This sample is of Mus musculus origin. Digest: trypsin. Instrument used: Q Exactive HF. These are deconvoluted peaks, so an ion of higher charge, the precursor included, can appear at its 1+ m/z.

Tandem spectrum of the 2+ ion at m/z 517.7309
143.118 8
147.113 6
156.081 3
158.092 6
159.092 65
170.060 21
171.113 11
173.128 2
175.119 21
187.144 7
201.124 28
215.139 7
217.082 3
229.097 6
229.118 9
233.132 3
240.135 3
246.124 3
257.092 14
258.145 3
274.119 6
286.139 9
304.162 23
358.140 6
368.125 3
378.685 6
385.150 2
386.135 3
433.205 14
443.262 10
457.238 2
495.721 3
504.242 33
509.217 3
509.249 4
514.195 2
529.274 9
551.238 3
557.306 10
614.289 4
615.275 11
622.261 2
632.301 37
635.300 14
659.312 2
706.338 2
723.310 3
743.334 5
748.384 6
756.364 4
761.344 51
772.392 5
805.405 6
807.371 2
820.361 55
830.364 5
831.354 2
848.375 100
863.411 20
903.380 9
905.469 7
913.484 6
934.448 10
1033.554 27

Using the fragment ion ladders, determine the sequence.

The precursor m/z of 517.7309 at charge 2+ translates to a neutral mass of 1033.447 Da.

y ladder, read from the C-terminal end, beginning with water plus a proton (19.018):
y1 175.119: +156.101 = R
y2 304.162: +129.043 = E
y3 433.205: +129.043 = E
y4 504.242: +71.037 = A
y5 632.301: +128.059 = Q
y6 761.344: +129.043 = E
y7 848.375: +87.031 = S
Subtract the last y ion from the whole peptide (MH+): 186.08 = W

We match the spectrum to WSEQAEER, calculated mass 1033.446 Da.

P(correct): 99%
Assignments: 848.38 y7; 159.09 imm W; 761.34 y6; 632.30 y5; 504.24 y4; 304.16 y2; 175.12 y1; 433.21 y3; 615.28 y5-17; 274.12 b2; 158.09 y1-17; 830.36 y7-18; 743.33 y6-18; 614.29 y5-18; 509.22 prec-17^2+; 246.12 a2; 217.08 internal-SE; 831.35 y7-17; 514.20 b4-17; 385.15 b3-18